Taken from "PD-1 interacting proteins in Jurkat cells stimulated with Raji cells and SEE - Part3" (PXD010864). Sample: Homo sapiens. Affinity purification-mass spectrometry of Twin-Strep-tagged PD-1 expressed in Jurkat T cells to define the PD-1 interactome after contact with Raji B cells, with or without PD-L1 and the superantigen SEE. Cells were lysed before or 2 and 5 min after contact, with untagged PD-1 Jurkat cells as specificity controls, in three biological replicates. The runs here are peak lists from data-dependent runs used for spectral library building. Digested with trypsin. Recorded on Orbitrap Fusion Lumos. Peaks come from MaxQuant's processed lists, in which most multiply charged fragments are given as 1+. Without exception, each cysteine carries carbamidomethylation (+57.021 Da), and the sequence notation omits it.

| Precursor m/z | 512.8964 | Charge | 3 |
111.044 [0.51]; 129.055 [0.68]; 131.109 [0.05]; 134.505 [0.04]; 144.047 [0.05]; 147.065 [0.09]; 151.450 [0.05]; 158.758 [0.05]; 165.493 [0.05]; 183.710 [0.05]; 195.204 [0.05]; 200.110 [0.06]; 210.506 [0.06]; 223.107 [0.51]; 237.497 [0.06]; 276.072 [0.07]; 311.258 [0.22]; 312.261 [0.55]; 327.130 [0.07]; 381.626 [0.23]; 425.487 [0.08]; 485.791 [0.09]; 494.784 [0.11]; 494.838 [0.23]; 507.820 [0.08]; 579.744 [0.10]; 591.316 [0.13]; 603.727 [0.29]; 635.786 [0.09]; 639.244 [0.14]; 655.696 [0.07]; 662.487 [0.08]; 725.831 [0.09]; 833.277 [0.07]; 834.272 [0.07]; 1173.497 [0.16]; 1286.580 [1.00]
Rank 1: SYECLTSCEFLK, low, 60%
Assignments: y10 (1286.580) | a2 (223.107)